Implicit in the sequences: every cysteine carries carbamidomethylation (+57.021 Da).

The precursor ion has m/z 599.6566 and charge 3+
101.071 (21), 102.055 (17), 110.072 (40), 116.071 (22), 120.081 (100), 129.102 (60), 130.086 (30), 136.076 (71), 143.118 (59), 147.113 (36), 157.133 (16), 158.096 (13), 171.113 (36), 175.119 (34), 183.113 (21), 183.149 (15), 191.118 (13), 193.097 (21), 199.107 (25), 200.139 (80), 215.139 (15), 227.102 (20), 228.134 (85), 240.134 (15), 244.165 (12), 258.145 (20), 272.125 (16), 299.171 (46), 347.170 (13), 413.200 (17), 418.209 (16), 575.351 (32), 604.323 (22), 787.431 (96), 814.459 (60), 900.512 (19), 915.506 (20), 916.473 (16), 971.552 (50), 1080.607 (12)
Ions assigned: 147.113 y1 +K | 1080.607 y9 | 171.113 b2 +VA | 129.102 y1-H2O | 130.086 y1-NH3 | 143.118 a2 | 258.145 a3 | 272.125 int. DGV | 101.071 immonium Q | 102.055 immonium E | 110.072 immonium H | 120.081 immonium F
Likeliest peptide: VADGVFQHVDVLELQK - 60% or anything else - 40%

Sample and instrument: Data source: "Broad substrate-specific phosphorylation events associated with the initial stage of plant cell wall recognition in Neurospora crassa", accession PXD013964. The sample was obtained from Neurospora crassa. Recorded for this sample: strain: FGSC 2489; genotype: wild type; medium: Vogel's salts, pre-grown on 2% sucrose; treatment: glucomannodextrins; dose: 2 mM; time: 2 minute. Peptides were produced with trypsin as the protease. The measurements were made on Q Exactive.